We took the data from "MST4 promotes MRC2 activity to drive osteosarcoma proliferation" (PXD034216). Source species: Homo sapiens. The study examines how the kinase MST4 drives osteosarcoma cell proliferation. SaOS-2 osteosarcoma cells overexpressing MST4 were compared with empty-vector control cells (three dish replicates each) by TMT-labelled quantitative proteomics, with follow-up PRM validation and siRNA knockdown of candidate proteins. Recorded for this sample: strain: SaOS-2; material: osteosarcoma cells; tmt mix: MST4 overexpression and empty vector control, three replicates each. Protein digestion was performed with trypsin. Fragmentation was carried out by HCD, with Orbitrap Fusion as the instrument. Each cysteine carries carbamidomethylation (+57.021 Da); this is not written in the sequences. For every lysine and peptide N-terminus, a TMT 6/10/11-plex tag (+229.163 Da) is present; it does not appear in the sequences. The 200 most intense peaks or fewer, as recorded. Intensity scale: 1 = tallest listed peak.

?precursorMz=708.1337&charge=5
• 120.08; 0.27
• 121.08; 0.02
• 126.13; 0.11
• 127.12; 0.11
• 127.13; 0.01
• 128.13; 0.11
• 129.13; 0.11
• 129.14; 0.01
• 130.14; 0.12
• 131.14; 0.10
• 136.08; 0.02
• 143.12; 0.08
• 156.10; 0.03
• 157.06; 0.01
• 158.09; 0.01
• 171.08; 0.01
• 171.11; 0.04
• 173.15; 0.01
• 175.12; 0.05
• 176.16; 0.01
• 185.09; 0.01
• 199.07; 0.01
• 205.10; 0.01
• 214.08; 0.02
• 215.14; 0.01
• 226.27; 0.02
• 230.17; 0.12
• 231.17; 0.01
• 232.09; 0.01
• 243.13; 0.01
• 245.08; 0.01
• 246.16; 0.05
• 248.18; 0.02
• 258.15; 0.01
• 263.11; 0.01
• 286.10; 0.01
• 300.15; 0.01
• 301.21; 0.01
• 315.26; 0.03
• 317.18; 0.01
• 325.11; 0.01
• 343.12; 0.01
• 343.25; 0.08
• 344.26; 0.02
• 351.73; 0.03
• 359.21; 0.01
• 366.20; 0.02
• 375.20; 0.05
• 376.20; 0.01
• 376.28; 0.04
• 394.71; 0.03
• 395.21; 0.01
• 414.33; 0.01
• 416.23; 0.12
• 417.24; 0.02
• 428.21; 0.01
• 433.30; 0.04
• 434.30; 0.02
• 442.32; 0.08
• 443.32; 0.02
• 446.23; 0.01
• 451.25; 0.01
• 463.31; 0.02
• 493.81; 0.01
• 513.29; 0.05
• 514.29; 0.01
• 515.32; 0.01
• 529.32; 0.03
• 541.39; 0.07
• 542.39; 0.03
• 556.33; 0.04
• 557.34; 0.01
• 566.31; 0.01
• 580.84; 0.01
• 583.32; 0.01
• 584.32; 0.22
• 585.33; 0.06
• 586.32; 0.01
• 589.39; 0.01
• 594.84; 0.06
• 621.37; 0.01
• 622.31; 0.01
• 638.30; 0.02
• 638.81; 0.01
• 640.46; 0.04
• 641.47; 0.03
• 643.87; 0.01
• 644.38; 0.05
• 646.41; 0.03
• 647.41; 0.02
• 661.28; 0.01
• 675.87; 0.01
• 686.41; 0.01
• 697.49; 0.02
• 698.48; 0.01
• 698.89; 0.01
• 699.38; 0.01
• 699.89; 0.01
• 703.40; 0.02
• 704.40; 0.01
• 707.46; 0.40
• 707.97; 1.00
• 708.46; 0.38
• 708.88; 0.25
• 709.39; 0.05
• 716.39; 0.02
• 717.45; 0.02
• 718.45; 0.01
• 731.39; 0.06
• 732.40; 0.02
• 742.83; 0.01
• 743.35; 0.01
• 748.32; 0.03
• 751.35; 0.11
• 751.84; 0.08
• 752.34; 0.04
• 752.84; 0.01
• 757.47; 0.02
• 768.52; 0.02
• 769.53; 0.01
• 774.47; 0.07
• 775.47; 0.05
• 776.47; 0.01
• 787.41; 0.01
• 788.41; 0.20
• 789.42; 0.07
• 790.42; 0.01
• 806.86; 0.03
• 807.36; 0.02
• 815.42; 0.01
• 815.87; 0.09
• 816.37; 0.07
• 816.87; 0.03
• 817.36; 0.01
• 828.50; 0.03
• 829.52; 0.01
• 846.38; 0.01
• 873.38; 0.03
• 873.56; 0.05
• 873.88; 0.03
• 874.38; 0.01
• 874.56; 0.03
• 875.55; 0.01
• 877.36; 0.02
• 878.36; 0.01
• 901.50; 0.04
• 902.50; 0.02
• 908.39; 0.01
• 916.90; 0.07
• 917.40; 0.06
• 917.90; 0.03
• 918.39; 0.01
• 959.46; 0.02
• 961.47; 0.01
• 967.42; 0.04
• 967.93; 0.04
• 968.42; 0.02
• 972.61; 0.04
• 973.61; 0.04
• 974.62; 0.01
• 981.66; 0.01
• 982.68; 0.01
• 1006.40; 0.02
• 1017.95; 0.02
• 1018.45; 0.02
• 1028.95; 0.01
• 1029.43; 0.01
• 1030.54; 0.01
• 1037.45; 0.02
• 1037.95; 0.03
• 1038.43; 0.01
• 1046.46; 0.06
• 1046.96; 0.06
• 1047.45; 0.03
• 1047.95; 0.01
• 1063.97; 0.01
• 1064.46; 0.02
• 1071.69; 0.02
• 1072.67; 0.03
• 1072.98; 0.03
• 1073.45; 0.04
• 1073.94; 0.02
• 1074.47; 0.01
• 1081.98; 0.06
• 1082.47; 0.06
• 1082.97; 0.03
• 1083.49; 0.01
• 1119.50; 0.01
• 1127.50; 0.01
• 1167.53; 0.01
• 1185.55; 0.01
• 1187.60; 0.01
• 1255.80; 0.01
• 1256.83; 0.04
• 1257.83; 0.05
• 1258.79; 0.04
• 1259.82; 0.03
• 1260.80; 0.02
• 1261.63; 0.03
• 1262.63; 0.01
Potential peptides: {"ADPAFGLESSGIAGTTSDEPERIEESGNDEAR": 0.99}
Mods: only the fixed ones | Elemental formula: C143[13C]4H231N40[15N]O60 | Theoretical neutral mass: 3535.6389 Da | Mass error: -1.9 ppm | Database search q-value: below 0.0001 | Protein match: SWI/SNF complex subunit SMARCC2 (SMARCC2, Q8TAQ2) | Protein's organism: Homo sapiens
Labelled peaks:
| m/z | ion |
|---|---|
| 120.08 | imm F |
| 584.32 | b4+ |
| 788.41 | b6+ |
| 416.23 | b2+ |
| 130.14 | reporter ion |
| 230.17 | tag ion |
| 751.35 | y13++ |
| 129.13 | reporter ion |
| 128.13 | reporter ion |
| 127.12 | reporter ion |
| 126.13 | reporter ion |
| 131.14 | reporter ion |
| 815.87 | y14++ |
| 143.12 | int GL-CO |
| 751.84 | y13++ 13C |
| 789.42 | b6+ 13C |
| 916.90 | y16++ |
| 816.37 | y14++ 13C |
| 1081.98 | y20++ |
| 731.39 | b5+ |
| 585.33 | b4+ 13C |
| 917.40 | y16++ 13C |
| 1046.46 | y19++ |
| 1046.96 | y19++ 13C |
| 246.16 | y2+ |
| 375.20 | y3+ |
| 175.12 | y1+ |
| 513.29 | b3+ |
| 967.42 | y17++ |
| 171.11 | int GL |
| 967.93 | y17++ 13C |
| 556.33 | a4+ |
| 901.50 | b7+ |
| 752.34 | y13++ 13C2 |
| 1037.95 | y19-H2O++ 13C |
| 873.88 | y15++ 13C |
| 806.86 | y14-H2O++ |
| 748.32 | y7+ |
| 816.87 | y14++ 13C2 |
| 873.38 | y15++ |
| 917.90 | y16++ 13C2 |
| 1261.63 | b11+ |
| 1037.45 | y19-H2O++ |
| 877.36 | y8+ |
| 968.42 | y17++ 13C2 |
| 214.08 | int SSG-H2O |
| 121.08 | imm F 13C |
| 807.36 | y14-H2O++ 13C |
| 417.24 | b2+ 13C |
| 732.40 | b5+ 13C |
| 902.50 | b7+ 13C |
| 1018.45 | y18++ 13C |
| 1006.40 | y9+ |
| 1017.95 | y18++ |
| 638.30 | y11++ |
| 661.28 | y6+ |
| 1030.54 | b8+ |
| 790.42 | b6+ 13C2 |
| 1262.63 | b11+ 13C |
| 258.15 | int SGI |
| 205.10 | int FG |
| 231.17 | tag ion 13C |
| 301.21 | b1+ |
| 243.13 | int LE |
| 232.09 | int SSG |
| 158.09 | y1-NH3+ |
| 245.08 | int DE |
| 557.34 | a4+ 13C |
| 908.39 | y16-NH3++ |
| 586.32 | b4+ 13C2 |
| 514.29 | b3+ 13C |
| 300.15 | int GLE |
| 376.20 | y3+ 13C |
| 752.84 | y13++ 13C3 |
| 215.14 | int LE-CO |
| 129.14 | reporter ion |
| 918.39 | y16++ 13C3 |
| 874.38 | y15++ 13C2 |
| 878.36 | y8+ 13C |
| 742.83 | y13-NH3++ |
| 566.31 | b4-H2O+ |
| 127.13 | reporter ion |